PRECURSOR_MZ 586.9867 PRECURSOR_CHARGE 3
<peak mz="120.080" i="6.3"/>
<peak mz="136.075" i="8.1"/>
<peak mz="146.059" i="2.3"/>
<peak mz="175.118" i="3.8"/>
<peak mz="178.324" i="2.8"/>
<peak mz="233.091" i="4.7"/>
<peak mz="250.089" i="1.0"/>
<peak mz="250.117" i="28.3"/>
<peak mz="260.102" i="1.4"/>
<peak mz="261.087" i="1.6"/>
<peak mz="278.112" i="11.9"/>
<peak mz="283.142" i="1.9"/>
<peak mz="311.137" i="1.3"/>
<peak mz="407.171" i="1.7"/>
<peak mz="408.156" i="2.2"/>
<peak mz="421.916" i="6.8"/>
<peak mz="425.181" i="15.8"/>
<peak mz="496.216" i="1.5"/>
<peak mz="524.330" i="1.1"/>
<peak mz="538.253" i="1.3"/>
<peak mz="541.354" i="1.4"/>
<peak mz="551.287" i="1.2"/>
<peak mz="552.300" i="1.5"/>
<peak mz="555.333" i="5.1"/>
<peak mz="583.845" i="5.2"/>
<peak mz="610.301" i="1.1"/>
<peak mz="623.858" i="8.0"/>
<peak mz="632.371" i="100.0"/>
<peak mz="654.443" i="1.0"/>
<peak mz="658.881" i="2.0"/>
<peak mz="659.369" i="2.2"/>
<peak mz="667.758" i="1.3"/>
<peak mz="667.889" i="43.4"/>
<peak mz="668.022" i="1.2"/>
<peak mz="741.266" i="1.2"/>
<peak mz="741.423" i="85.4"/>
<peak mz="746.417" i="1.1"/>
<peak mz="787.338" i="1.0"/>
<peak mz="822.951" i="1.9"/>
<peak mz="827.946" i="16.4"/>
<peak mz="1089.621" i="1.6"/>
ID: NYFAPGPMNILPLRR 0.99
Modifications: none | Elemental formula: C81H127N23O19S | Error: -0.9 ppm | Intensity explained: 88% | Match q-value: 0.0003 | Order taken from the database: P7-I10, P12-R14
Ion assignments:
<peak mz="120.080" i="6.3"/> Imm-F
<peak mz="136.075" i="8.1"/> Imm-Y
<peak mz="146.059" i="2.3"/> unknown
<peak mz="175.118" i="3.8"/> y1
<peak mz="178.324" i="2.8"/> unknown
<peak mz="233.091" i="4.7"/> unknown
<peak mz="250.089" i="1.0"/> unknown
<peak mz="250.117" i="28.3"/> a2
<peak mz="260.102" i="1.4"/> b2-H2O
<peak mz="261.087" i="1.6"/> b2-NH3
<peak mz="278.112" i="11.9"/> b2
<peak mz="283.142" i="1.9"/> int(YF-CO)
<peak mz="311.137" i="1.3"/> int(YF)
<peak mz="407.171" i="1.7"/> b3-H2O
<peak mz="408.156" i="2.2"/> b3-NH3
<peak mz="421.916" i="6.8"/> unknown
<peak mz="425.181" i="15.8"/> b3
<peak mz="496.216" i="1.5"/> b4
<peak mz="524.330" i="1.1"/> y4-NH3
<peak mz="538.253" i="1.3"/> unknown
<peak mz="541.354" i="1.4"/> y4
<peak mz="551.287" i="1.2"/> unknown
<peak mz="552.300" i="1.5"/> unknown
<peak mz="555.333" i="5.1"/> y9^2
<peak mz="583.845" i="5.2"/> y10^2
<peak mz="610.301" i="1.1"/> int(PGPMNI)
<peak mz="623.858" i="8.0"/> y11-NH3^2
<peak mz="632.371" i="100.0"/> y11^2
<peak mz="654.443" i="1.0"/> y5
<peak mz="658.881" i="2.0"/> unknown
<peak mz="659.369" i="2.2"/> y12-NH3^2
<peak mz="667.758" i="1.3"/> unknown
<peak mz="667.889" i="43.4"/> y12^2
<peak mz="668.022" i="1.2"/> unknown
<peak mz="741.266" i="1.2"/> unknown
<peak mz="741.423" i="85.4"/> y13^2
<peak mz="746.417" i="1.1"/> unknown
<peak mz="787.338" i="1.0"/> unknown
<peak mz="822.951" i="1.9"/> y14^2
<peak mz="827.946" i="16.4"/> unknown
<peak mz="1089.621" i="1.6"/> unknown

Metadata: The study's record names Yarrowia lipolytica and Rhodotorula toruloides. The sample: strain: IFO0880; material: cells; method: label-free data-dependent acquisition, Orbitrap Fusion Lumos. Cleaved with trypsin. The spectra were recorded with HCD fragmentation.